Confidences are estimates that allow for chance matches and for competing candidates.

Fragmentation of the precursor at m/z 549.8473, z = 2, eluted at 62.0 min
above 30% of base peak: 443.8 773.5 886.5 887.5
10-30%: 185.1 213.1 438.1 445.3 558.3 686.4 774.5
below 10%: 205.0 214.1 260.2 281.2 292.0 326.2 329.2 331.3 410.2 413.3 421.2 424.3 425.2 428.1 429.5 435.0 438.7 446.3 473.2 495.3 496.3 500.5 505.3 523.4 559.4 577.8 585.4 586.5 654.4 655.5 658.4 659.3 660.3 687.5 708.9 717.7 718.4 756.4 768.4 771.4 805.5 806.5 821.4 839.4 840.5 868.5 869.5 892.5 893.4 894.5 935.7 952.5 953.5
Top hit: VIISQINAIK (high, 99%)
Elemental formula: C50H91N13O14; Intensity explained: 76%; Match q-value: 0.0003; Precursor neutral mass: 1097.680 Da; Order not fixed by the main ion series: none
Peak labels: 185.1 is a2 | 213.1 is b2 | 260.2 is y2 | 326.2 is b3 | 331.3 is y3 | 413.3 is b4 | 443.8 is y8^2 | 445.3 is y4 | 446.3 is y4 M+1 | 500.5 is y9^2 | 558.3 is y5 | 559.4 is y5 M+1 | 654.4 is b6 | 655.5 is b6 M+1 | 686.4 is y6 | 687.5 is y6 M+1 | 756.4 is y7-NH3 | 768.4 is b7 | 773.5 is y7 | 774.5 is y7 M+1 | 839.4 is b8 | 840.5 is b8 M+1 | 869.5 is y8-NH3 | 886.5 is y8 | 887.5 is y8 M+1 | 952.5 is b9 | 953.5 is b9 M+1

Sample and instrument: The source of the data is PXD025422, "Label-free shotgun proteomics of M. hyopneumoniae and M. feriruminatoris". Species in the dataset: Mesomycoplasma hyopneumoniae 232 and Mycoplasma feriruminatoris. Enzyme used for proteolysis: trypsin. MS/MS on LTQ Orbitrap Velos, fragmentation by CID. Fragment m/z values are accurate only to about 0.5.